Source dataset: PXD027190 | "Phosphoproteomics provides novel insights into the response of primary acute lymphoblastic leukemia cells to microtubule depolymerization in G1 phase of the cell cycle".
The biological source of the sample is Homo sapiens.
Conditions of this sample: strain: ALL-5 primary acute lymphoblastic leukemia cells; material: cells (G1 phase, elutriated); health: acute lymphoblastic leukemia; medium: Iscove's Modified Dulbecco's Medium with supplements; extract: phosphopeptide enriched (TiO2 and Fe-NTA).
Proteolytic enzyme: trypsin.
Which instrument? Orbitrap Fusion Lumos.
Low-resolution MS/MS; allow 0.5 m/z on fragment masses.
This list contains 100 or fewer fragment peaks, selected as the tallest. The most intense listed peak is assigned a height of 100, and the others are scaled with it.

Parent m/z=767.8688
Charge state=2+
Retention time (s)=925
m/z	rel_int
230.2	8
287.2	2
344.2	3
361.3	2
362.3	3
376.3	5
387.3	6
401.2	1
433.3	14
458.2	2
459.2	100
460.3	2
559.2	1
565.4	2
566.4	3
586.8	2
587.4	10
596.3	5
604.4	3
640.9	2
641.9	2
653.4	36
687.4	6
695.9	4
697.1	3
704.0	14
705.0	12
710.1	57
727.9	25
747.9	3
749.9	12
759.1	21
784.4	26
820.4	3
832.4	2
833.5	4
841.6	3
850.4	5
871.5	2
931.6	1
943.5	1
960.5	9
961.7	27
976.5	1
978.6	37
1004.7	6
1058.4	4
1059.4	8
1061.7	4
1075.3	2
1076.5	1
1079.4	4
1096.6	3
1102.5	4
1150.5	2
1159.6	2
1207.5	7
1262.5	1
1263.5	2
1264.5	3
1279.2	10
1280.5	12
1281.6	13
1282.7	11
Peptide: [TMT6plex]-GGDQQS[Phospho]GYGK[TMT6plex] (prob. 99%)
Modifications: a TMT 6/10/11-plex tag on the N-terminus, phosphorylation on S6 and a TMT 6/10/11-plex tag on K10
Elemental formula: C56[13C]8H102N15[15N]2O24P
Calculated mass: 1533.7230 Da
Precursor error: +0.0 ppm
Cleavages seen: 8 of 9
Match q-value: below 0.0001
Precursor neutral mass: 1533.723 Da
Residues the ladder does not order: none
Peak assignments:
287.2	b1
344.2	b2
376.3	y1
433.3	y2
459.2	b3
460.3	b3 M+1
587.4	b4 or y8-H2O²⁺
596.3	y3
653.4	y4
687.4	a5
759.1	precursor-H2O²⁺
784.4	b6-H3PO4
820.4	y5
841.6	b7-H3PO4
850.4	y6-H3PO4
978.6	y7-H3PO4
1004.7	b8-H3PO4
1058.4	y7-H2O
1059.4	y7-NH3
1061.7	b9-H3PO4
1102.5	b8
1150.5	y9-H3PO4
1159.6	b9